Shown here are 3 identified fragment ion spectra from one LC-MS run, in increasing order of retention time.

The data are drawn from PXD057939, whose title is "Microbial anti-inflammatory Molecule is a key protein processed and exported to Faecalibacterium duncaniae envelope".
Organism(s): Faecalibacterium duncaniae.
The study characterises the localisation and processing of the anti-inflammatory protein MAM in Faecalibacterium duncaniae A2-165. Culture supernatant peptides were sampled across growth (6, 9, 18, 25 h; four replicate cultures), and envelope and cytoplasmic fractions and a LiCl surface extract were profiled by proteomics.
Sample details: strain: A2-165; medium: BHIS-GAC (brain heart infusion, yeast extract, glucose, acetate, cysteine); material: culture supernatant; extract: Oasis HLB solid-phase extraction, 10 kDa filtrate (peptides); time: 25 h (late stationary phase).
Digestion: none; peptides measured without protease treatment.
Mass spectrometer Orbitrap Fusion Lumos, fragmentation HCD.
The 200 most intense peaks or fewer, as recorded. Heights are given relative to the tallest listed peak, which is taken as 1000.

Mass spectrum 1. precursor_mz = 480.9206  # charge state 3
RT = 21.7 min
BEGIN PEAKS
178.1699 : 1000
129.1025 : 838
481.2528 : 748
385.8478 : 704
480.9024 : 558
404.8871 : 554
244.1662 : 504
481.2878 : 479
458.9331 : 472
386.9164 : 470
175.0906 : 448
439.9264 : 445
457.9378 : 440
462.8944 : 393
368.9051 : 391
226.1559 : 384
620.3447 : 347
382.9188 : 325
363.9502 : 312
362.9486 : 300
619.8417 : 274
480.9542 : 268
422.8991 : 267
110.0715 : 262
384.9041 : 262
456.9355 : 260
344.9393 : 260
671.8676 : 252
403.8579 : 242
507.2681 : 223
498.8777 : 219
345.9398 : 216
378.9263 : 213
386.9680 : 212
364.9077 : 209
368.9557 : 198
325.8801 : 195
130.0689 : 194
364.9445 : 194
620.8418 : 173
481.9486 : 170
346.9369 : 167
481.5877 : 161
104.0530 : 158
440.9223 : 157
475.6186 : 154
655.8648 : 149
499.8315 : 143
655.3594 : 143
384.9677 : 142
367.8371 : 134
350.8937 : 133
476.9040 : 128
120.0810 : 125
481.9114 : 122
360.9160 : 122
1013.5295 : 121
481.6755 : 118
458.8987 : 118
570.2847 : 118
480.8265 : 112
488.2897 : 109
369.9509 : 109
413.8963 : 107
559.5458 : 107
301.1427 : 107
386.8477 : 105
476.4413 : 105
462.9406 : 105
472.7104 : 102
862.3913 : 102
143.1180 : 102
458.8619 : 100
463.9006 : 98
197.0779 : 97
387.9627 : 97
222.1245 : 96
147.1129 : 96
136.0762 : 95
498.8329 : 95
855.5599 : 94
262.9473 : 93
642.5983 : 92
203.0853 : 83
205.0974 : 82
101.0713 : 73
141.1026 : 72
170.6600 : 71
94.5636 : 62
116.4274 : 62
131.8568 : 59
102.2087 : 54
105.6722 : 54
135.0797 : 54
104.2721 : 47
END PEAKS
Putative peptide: MAPKHKEMPFPK
Assignment confidence: 90%
Other contenders: none
Elemental formula: C66H105N17O15S2
Error: -1.2 ppm
Matched peaks: 104.0530 is M immonium | 110.0715 is H immonium | 120.0810 is F immonium | 129.1025 is y1-18 | 147.1129 is y1 | 175.0906 is a2 | 203.0853 is b2 | 226.1559 is y2-18 | 244.1662 is y2 | 488.2897 is y4 | 507.2681 is y8^2 | 619.8417 is y10^2 | 620.3447 is y10^2 iso1 | 620.8418 is y10^2 iso2 | 655.3594 is y11^2 | 655.8648 is y11^2 iso1 | 1013.5295 is y8

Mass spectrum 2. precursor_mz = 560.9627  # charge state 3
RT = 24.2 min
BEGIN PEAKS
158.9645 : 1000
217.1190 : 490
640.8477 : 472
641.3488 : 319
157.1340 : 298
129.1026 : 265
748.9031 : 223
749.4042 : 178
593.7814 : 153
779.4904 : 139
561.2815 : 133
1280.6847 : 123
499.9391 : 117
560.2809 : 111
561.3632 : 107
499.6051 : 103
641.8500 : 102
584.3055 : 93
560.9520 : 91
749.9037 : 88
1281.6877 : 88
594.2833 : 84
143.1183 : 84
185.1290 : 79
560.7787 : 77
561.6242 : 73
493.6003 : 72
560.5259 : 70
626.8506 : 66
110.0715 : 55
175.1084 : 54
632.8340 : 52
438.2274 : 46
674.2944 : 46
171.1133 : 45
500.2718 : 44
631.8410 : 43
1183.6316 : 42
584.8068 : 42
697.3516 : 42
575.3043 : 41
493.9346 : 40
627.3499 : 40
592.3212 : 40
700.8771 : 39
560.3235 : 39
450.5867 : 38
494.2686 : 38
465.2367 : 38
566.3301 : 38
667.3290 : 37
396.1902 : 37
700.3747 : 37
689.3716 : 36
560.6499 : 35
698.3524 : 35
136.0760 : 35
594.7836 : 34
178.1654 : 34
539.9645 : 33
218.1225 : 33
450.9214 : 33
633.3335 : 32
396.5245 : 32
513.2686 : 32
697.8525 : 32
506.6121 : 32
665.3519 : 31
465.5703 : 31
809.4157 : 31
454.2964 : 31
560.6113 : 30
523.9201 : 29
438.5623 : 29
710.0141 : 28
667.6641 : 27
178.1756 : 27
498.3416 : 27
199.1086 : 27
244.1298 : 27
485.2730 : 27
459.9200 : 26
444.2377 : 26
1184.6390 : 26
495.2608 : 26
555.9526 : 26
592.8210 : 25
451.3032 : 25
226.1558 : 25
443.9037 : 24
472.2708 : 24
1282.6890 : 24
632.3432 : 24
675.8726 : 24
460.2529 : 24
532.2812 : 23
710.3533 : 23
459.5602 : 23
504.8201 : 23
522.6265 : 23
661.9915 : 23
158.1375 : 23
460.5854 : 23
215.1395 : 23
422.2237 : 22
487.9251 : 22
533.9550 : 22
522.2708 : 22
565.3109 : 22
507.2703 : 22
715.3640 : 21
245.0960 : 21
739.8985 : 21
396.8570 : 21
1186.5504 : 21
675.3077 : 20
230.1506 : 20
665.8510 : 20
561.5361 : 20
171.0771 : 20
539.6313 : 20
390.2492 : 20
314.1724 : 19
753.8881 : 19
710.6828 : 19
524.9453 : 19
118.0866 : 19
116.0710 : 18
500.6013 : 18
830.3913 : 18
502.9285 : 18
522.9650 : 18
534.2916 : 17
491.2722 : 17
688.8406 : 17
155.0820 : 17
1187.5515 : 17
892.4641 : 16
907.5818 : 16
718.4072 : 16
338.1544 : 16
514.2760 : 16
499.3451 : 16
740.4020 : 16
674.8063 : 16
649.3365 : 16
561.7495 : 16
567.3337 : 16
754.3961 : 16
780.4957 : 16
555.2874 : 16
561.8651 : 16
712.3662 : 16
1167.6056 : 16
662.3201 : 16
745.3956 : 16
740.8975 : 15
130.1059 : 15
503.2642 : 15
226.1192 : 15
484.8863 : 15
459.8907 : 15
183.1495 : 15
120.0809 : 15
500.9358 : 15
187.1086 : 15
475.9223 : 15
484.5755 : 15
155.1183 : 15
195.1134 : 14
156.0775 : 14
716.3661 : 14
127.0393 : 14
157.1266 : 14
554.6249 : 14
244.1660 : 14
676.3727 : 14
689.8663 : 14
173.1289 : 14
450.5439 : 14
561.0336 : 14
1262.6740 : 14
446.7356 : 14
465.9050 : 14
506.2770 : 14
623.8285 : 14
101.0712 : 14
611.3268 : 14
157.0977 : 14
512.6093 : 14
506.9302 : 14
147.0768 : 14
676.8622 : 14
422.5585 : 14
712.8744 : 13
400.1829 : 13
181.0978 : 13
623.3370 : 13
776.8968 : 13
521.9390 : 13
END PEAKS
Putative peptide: KEGIHAQQKEPM(+15.99)IGV
Assignment confidence: 90%
Other contenders: none
Elemental formula: C72H121N21O23S
Error: -0.1 ppm
Matched peaks: 101.0712 is Q immonium | 110.0715 is H immonium | 118.0866 is y1 | 157.0977 is y2-18 | 175.1084 is y2 | 230.1506 is a2 | 438.2274 is b8-17^2 | 446.7356 is b8^2 | 532.2812 is y5 | 539.6313 is precursor-64^3 | 539.9645 is precursor-64^3 iso1 | 555.2874 is precursor-17^3 | 565.3109 is b5 | 575.3043 is b10^2 | 623.8285 is b11^2 | 688.8406 is b12-17^2 | 697.3516 is b12^2 | 697.8525 is b12^2 iso1 | 698.3524 is b12^2 iso2 | 712.3662 is y13^2 | 712.8744 is y13^2 iso1 | 753.8881 is b13^2 | 754.3961 is b13^2 iso1 | 776.8968 is y14^2 | 892.4641 is b8

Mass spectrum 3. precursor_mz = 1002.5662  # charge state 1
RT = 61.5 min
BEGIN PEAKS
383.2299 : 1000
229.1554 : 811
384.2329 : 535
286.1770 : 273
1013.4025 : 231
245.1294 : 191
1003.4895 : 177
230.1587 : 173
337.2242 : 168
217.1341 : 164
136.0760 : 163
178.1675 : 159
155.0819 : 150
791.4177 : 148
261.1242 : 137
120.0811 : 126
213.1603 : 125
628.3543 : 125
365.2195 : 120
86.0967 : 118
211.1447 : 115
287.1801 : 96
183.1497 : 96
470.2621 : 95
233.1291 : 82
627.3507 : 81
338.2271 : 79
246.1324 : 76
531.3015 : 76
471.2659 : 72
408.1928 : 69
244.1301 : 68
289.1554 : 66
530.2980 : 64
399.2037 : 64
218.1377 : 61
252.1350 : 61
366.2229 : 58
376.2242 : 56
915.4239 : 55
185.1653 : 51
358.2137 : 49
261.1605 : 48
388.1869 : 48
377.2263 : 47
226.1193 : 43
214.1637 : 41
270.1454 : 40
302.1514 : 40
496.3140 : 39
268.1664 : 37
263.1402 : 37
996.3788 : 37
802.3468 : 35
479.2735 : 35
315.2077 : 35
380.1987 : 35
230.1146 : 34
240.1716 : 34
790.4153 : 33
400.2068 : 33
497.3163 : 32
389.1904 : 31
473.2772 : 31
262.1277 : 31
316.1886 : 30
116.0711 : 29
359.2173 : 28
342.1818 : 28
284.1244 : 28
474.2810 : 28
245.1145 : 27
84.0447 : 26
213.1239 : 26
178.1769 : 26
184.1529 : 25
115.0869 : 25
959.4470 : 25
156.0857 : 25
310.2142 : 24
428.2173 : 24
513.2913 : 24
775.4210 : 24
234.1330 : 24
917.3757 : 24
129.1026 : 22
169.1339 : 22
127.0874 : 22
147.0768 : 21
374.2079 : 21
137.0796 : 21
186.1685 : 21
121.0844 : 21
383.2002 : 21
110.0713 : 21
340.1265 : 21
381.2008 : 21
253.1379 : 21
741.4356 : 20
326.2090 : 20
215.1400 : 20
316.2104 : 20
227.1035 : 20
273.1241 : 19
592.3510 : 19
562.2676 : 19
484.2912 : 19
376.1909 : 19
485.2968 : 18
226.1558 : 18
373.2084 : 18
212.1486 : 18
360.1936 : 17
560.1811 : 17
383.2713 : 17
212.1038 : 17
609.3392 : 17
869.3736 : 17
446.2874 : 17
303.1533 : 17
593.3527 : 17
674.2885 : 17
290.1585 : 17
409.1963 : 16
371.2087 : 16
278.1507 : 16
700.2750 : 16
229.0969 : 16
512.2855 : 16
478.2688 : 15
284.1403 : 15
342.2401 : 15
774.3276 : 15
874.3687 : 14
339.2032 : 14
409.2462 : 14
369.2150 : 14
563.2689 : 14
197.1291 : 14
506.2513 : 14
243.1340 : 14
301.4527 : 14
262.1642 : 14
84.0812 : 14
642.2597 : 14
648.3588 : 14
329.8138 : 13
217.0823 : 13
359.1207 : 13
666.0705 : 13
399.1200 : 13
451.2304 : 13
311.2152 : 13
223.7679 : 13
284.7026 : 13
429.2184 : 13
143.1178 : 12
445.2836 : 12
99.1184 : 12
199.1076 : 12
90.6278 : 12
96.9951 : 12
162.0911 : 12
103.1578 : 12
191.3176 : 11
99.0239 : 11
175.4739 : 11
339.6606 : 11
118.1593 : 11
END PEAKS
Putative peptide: LVYPFPGPI
Assignment confidence: 99%
Other contenders: none
Elemental formula: C52H75N9O11
Error: +0.3 ppm
Matched peaks: 86.0967 is L/I immonium | 120.0811 is F immonium | 121.0844 is F immonium iso1 | 127.0874 is int(PG-28) | 136.0760 is Y immonium | 137.0796 is Y immonium iso1 | 155.0819 is int(PG) | 156.0857 is int(PG) iso1 | 185.1653 is a2 | 211.1447 is y2-18 | 212.1486 is y2-18 iso1 | 213.1603 is b2 | 214.1637 is b2 iso1 | 217.1341 is int(PF-28) | 218.1377 is int(PF-28) iso1 | 229.1554 is y2 | 230.1587 is y2 iso1 | 233.1291 is int(YP-28) | 234.1330 is int(YP-28) iso1 | 245.1294 is int(PF) | 246.1324 is int(PF) iso1 | 252.1350 is int(PGP) | 253.1379 is int(PGP) iso1 | 261.1242 is int(YP) | 262.1277 is int(YP) iso1 | 263.1402 is int(VY) | 268.1664 is y3-18 | 286.1770 is y3 | 287.1801 is y3 iso1 | 302.1514 is int(FPG) | 303.1533 is int(FPG) iso1 | 342.1818 is int(PFP) | 360.1936 is int(VYP) | 365.2195 is y4-18 | 366.2229 is y4-18 iso1 | 376.2242 is b3 | 383.2299 is y4 | 384.2329 is y4 iso1 | 399.2037 is int(PFPG) | 400.2068 is int(PFPG) iso1 | 408.1928 is int(YPF) | 409.1963 is int(YPF) iso1 | 445.2836 is a4 | 473.2772 is b4 | 530.2980 is y5 | 627.3507 is y6 | 790.4153 is y7